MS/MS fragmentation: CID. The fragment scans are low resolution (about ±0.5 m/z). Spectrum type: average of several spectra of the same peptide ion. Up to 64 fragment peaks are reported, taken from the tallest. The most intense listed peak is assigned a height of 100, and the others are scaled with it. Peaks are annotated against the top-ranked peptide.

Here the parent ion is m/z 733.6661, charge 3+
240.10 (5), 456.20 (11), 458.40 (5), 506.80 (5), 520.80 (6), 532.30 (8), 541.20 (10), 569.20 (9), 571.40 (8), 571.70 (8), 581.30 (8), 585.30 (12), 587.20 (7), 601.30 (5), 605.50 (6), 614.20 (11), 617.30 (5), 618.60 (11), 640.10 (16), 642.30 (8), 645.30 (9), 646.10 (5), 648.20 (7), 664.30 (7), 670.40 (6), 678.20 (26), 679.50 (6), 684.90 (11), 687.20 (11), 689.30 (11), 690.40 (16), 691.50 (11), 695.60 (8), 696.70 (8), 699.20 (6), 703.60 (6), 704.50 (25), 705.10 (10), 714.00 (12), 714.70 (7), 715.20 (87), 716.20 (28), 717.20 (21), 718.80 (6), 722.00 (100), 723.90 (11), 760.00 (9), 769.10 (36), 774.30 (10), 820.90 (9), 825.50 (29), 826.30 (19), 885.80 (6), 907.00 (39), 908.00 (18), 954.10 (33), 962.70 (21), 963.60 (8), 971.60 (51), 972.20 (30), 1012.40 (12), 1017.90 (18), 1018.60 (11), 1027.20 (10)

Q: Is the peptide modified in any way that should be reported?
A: No modification to report.

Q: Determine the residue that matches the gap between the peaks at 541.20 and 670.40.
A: The step is 129.20; glutamate (E) has residue mass 129.04 and matches it.

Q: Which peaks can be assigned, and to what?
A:
* 541.20 = y4+
* 670.40 = y5+ +E
* 1012.40 = y9+
* 506.80 = y9++
* 571.40 = y10++ +E
* 640.10 = y11++ +H
* 704.50 = y12++ +E
* 769.10 = y13++ +E
* 825.50 = y14++ +L
* 907.00 = y15++ +Y
* 971.60 = y16++ +E
* 648.20 = y16+++
* 687.20 = b11++
* 240.10 = b2-H2O+
* 532.30 = b4-H2O+
* 645.30 = b5-H2O+
* 774.30 = b6-H2O+
* 585.30 = b9-H2O++
* 820.90 = b14-H2O++
* 954.10 = b16-H2O++
* 1017.90 = b17-H2O++

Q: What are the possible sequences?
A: EKEYLEEHEGEVGEEHQK [99%]

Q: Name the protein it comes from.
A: UPF0654 protein C11D3.01c (SPAC11D3.01c, Q10080), residues 28 to 45.

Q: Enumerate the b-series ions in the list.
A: b11.

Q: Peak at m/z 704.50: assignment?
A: m/z 704.50 is assigned as y12++, that is, the last 12 residues (EHEGEVGEEHQK), charge 2+.

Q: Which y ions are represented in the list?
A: y4, y5, y9, y10, y11, y12, y13, y14, y15 and y16.